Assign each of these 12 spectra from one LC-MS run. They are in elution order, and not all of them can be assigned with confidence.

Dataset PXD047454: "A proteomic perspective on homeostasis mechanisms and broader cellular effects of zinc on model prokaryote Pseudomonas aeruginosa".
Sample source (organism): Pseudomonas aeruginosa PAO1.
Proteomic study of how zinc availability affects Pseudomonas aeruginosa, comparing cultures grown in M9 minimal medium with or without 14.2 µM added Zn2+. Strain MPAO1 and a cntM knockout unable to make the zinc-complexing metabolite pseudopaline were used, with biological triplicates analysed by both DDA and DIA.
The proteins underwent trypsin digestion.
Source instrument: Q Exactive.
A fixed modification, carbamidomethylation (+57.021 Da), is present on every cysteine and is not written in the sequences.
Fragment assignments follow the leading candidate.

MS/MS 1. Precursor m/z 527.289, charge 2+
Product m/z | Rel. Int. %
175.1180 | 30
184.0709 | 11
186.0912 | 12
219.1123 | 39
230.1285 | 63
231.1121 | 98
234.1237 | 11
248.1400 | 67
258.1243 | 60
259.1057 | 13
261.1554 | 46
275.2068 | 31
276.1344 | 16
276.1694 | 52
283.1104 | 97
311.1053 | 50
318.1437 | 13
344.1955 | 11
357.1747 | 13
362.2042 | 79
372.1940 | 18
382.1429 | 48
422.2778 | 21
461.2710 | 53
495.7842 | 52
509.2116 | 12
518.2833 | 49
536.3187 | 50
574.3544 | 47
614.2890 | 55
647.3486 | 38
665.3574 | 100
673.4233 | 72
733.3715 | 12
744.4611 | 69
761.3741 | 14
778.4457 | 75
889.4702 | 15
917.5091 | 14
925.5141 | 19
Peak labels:
mz,ion
665.3574,y5
778.4457,y6
248.1400,a2
258.1243,b2-H2O
614.2890,b5-H2O
536.3187,y4
518.2833,prec-H2O++
647.3486,y5-H2O
275.2068,y2
422.2778,y3
925.5141,y7
372.1940,b3-NH3
276.1344,b2
259.1057,b2-NH3
357.1747,IEN internal
Hits:
1) QFIENFKK, very high
Molecular formula: C50H76N12O13
Theoretical neutral mass: 1052.5655 Da
Protein: Phosphoenolpyruvate carboxykinase (ATP) (pckA, Q9HTZ7)
Location: 492-499
Probably mixed in: M(ox)YAVIVTGGK, charge 2, m/z 527.78; its peaks: y3 261.1554, b2 311.1053, y4 362.2042, b3 382.1429, y5 461.2710, y6 574.3544, y7 673.4233, y8 744.4611

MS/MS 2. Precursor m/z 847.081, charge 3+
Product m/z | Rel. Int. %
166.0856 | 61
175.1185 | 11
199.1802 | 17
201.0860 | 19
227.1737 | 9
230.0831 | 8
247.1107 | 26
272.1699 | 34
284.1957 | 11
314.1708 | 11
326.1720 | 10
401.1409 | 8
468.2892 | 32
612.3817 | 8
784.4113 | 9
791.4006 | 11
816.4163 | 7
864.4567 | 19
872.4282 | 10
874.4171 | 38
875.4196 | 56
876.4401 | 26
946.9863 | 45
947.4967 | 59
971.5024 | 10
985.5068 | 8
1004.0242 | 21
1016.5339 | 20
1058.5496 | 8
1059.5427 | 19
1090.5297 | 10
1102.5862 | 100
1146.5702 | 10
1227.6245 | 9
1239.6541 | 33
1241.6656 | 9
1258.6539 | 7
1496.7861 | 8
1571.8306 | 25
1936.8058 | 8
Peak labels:
mz,ion
1102.5862,y9
946.9863,y17++
1239.6541,y10
247.1107,b2
1004.0242,y18++
175.1185,y1
326.1720,PLD internal
784.4113,y14++
612.3817,y5
1496.7861,y13
401.1409,NGDN internal
Hits:
1) VM(ox)NGDNPLDASAVHPETYPLVQR, high
Molecular formula: C109H171N31O37S
Theoretical neutral mass: 2538.2173 Da
Protein: S1 motif domain-containing protein (PA5201, Q9HTY8)
Location: 560-582

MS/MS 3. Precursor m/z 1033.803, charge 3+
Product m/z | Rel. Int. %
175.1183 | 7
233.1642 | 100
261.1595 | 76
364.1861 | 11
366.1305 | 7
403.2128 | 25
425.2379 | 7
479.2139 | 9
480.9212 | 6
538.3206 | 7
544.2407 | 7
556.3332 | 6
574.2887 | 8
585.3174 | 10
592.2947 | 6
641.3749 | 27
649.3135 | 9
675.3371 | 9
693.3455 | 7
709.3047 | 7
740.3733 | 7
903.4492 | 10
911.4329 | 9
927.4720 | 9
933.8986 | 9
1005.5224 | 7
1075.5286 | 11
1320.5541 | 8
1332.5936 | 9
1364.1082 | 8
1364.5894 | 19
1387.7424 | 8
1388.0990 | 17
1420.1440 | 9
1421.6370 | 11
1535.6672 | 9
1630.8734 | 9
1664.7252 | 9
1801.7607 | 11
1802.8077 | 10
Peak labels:
mz,ion
233.1642,a2
261.1595,b2
403.2128,y3
585.3174,y5-CH4SO
649.3135,y5
1420.1440,y26++
911.4329,y7
1664.7252,y15-CH4SO
1535.6672,y14-CH4SO
1005.5224,y9-CH4SO
175.1183,y1
Hits:
1) FILSDSNSSALVHEADNDDSAYVVM(ox)PMR, low

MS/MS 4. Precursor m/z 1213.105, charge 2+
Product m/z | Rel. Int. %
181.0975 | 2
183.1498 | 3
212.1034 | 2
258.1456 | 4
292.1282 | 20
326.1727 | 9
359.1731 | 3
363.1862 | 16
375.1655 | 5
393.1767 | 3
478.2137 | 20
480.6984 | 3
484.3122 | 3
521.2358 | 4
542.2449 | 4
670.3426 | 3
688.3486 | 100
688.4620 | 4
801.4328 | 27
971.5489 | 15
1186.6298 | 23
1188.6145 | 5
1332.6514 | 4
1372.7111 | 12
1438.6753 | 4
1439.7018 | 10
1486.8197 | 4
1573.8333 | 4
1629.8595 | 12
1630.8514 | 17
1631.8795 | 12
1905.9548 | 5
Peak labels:
mz,ion
688.3486,y6
801.4328,y7
1186.6298,y11
478.2137,y4
292.1282,b3
1630.8514,y15 isotope
363.1862,y3
971.5489,y9
1372.7111,y12
1629.8595,y15
326.1727,PID internal
375.1655,YQT-H2O internal
521.2358,b5
542.2449,PIDSE internal
258.1456,y2-H2O
670.3426,y6-H2O
393.1767,YQT internal
Hits:
1) GAYQTFQGSLWSQGILPIDSEK, moderate
2) GAYTQFQGSLWSQGILPIDSEK, very low
These differ by one swap of neighbours.

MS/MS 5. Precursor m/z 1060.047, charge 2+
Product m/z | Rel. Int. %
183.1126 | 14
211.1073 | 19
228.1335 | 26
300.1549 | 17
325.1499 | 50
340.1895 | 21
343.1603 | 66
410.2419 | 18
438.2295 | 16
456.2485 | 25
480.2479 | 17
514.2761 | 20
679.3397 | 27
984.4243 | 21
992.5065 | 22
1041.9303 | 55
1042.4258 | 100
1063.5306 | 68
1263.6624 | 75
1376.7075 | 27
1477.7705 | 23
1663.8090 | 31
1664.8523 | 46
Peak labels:
mz,ion
1263.6624,y12
1063.5306,y10
343.1603,b3
325.1499,b3-H2O
679.3397,y6
228.1335,NI internal
456.2485,b4
1477.7705,y14
992.5065,y9
211.1073,b2-H2O
480.2479,y4
300.1549,IGE internal
438.2295,b4-H2O
Hits:
1) EVNIGETITVAELAAQM(ox)SVK, high
Molecular formula: C90H155N23O33S
Theoretical neutral mass: 2118.0878 Da
Protein: Translation initiation factor IF-2 (infB, Q9HV55)
Location: 260-279

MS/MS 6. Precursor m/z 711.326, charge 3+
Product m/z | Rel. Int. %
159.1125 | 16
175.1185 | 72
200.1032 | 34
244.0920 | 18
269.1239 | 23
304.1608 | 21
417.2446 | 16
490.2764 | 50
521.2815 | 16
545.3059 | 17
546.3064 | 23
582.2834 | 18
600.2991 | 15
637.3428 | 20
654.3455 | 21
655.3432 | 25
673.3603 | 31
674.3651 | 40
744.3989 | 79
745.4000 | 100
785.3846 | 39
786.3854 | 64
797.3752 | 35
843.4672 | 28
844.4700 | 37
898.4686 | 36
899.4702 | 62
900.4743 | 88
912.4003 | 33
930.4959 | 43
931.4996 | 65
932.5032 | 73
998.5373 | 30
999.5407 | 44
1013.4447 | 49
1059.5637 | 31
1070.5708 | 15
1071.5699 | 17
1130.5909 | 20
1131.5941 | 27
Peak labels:
mz,ion
175.1185,y1
490.2764,y4
1013.4447,y8
797.3752,y6
912.4003,y7
637.3428,y5
582.2834,b6-H2O
600.2991,b6
Hits:
1) QTIADAYDQLTDCFPFAR, high
Molecular formula: C94H138N24O31S
Theoretical neutral mass: 2130.9681 Da
Protein: ornithine decarboxylase (speC, Q9HVQ3)
Location: 34-51

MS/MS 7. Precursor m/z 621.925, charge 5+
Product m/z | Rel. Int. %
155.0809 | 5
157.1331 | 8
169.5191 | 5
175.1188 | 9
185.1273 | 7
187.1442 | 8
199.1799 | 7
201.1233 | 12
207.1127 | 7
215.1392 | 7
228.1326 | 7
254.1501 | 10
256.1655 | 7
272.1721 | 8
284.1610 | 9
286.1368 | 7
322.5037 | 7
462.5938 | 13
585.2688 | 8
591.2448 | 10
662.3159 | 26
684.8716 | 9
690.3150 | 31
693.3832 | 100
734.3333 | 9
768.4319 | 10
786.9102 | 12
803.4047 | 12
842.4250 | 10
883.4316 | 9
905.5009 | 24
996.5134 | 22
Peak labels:
mz,ion
693.3832,y12++
905.5009,y7
462.5938,y12+++
201.1233,IS internal
768.4319,y6
254.1501,PGV internal
734.3333,b7
175.1188,y1
684.8716,y12-NH3++
187.1442,TL-CO internal
157.1331,a2
207.1127,y3++
215.1392,TL internal
185.1273,b2
256.1655,b3
228.1326,VQ internal
286.1368,LGD internal
155.0809,PG internal
Hits:
1) IAAAEYDTLGDISTLADPGVVQHLIETHR, high
Molecular formula: C136H217N37O46
Theoretical neutral mass: 3104.5778 Da
Protein: Acetyl-coenzyme A synthetase 1 (acsA1, Q9I558)
Location: 618-646

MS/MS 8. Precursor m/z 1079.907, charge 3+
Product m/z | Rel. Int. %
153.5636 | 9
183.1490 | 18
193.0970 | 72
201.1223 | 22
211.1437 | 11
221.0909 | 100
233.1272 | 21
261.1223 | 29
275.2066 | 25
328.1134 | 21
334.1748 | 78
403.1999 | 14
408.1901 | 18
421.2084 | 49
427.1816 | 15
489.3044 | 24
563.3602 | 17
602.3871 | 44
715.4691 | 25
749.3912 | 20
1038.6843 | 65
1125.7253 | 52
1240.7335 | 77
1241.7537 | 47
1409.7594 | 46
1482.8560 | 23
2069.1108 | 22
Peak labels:
mz,ion
221.0909,b2
334.1748,b3
1240.7335,y11
193.0970,a2
1038.6843,y9
1125.7253,y10
421.2084,b4
602.3871,y5
261.1223,PY internal
715.4691,y6
275.2066,y2
489.3044,y4
1482.8560,y13
2069.1108,y19
201.1223,LS internal
233.1272,PY-CO internal
749.3912,PYFVNK internal
183.1490,PL-CO internal
408.1901,PYF internal
563.3602,y10++
403.1999,b4-H2O
211.1437,PL internal
Hits:
1) GYLSPYFVNKPDTMAAELDSPLLLLVDKK, high
Molecular formula: C150H237N33O44S
Theoretical neutral mass: 3236.7043 Da
Protein: Chaperonin GroEL (groEL, P30718)
Location: 198-226

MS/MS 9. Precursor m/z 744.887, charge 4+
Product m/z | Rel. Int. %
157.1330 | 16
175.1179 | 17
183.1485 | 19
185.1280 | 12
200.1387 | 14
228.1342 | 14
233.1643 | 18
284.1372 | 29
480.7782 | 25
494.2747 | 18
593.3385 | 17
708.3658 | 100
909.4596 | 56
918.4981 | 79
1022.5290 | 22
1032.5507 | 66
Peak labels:
mz,ion
708.3658,y6
918.4981,y8
1032.5507,y9
494.2747,y4
593.3385,y5
175.1179,y1
157.1330,AI-CO internal
200.1387,a2
228.1342,b2
185.1280,AI internal
Hits:
1) QVVNWGESTFIQNGISAINPIDVTAFR, high
Molecular formula: C134H206N36O41
Theoretical neutral mass: 2975.5141 Da
Protein: DUF1302 domain-containing protein (PA3923, Q9HX90)
Location: 167-193

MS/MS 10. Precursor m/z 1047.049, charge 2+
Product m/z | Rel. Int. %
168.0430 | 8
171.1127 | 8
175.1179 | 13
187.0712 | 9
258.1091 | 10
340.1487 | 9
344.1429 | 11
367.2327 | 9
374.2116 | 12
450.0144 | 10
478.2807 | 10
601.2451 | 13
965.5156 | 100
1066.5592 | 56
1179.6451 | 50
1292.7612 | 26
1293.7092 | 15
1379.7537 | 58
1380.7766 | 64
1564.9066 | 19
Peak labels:
mz,ion
965.5156,y8
1379.7537,y12
1066.5592,y9
1179.6451,y10
175.1179,y1
601.2451,b6
344.1429,b3
478.2807,y4
258.1091,GEA internal
187.0712,GE internal
171.1127,IG internal
Hits:
1) DDIGEALSLLTPNLYGFVR, very high
Molecular formula: C95H149N23O30
Theoretical neutral mass: 2092.0841 Da
Protein: WG repeat-containing protein (PA3716, Q9HXS5)
Location: 108-126

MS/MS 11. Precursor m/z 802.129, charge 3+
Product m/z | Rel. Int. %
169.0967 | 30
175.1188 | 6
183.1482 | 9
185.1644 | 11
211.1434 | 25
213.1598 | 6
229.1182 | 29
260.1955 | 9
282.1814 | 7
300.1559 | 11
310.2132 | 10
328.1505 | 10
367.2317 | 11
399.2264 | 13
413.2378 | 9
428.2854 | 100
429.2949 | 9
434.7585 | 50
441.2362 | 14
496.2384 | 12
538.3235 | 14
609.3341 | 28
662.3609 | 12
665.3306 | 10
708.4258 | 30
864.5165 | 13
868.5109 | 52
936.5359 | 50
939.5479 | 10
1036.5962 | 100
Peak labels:
mz,ion
1036.5962,y10
428.2854,y4
868.5109,y8
434.7585,y8++
169.0967,PA internal
229.1182,LD internal
211.1434,PL internal
538.3235,PLVLD internal
864.5165,b9
496.2384,PAPTE internal
300.1559,LDA internal
185.1644,LV-CO internal
367.2317,b4
328.1505,PTE internal
939.5479,y9
310.2132,VPL internal
183.1482,PL-CO internal
260.1955,y2
282.1814,LPA internal
213.1598,LV internal
Hits:
1) GVPLVLDAVIDYLPAPTEIPAIK, high
Molecular formula: C114H186N24O32
Theoretical neutral mass: 2403.3665 Da
Protein: Elongation factor G 1 (fusA, Q9HWD2)
Location: 274-296

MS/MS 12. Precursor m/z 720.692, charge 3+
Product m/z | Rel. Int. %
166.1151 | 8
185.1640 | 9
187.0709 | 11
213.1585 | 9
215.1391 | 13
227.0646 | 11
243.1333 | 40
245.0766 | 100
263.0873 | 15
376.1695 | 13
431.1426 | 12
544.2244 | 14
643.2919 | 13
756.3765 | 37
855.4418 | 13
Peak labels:
mz,ion
245.0766,y2-H2O
243.1333,EL internal
756.3765,b7
263.0873,y2
215.1391,EL-CO internal
855.4418,b8
376.1695,y3
643.2919,b6
431.1426,DGEE internal
187.0709,GE internal
213.1585,LV internal
185.1640,LV-CO internal
Hits:
1) VDGEELLVMGESEILAVLED, high
Molecular formula: C93H154N20O36S
Theoretical neutral mass: 2159.0555 Da
Protein: Co-chaperonin GroES (groES, P30720)
Location: 78-97